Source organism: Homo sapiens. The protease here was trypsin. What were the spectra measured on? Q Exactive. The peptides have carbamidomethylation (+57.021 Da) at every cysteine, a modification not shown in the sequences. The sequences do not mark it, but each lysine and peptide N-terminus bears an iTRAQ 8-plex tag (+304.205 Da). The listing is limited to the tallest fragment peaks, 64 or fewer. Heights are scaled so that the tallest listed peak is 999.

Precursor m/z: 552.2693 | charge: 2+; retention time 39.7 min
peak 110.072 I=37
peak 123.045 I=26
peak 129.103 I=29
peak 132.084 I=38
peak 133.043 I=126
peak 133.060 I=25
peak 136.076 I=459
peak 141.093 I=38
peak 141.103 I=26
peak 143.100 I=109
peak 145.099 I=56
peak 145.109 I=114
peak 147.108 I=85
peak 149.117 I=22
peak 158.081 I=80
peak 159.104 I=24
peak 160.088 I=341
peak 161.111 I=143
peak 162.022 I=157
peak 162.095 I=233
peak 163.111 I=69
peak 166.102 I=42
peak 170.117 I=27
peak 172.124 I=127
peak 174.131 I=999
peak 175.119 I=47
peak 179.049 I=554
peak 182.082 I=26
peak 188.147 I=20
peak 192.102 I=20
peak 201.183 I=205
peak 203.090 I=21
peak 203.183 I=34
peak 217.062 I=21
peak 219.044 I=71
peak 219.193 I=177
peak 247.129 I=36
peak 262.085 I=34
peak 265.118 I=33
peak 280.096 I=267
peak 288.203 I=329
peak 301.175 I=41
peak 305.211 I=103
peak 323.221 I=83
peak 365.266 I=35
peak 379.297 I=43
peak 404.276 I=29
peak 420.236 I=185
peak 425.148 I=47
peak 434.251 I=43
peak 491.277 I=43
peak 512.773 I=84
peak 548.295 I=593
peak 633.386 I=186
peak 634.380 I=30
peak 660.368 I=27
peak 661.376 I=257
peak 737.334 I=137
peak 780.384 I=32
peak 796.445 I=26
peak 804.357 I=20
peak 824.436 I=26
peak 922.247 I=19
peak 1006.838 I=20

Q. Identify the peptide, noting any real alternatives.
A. DAGIYTC [85%]; or DAGLYTC [10%]
I/L variants: identical fragment masses.

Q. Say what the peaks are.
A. 179.049 y1, 280.096 y2, 420.236 b1, 491.277 b2, 548.295 b3, 661.376 b4, 824.436 b5, 262.085 y2-H2O, 425.148 y3-H2O, 633.386 a4, 796.445 a5, 133.043 imm. C(cam), 136.076 imm. Y, 305.211 tag ion

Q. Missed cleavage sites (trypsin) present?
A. Missed cleavages: none.

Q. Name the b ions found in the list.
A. b1, b2, b3, b4 and b5.

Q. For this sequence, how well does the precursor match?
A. Computed m/z 552.2709, giving -2.8 ppm error.

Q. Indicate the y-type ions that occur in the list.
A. y1 and y2.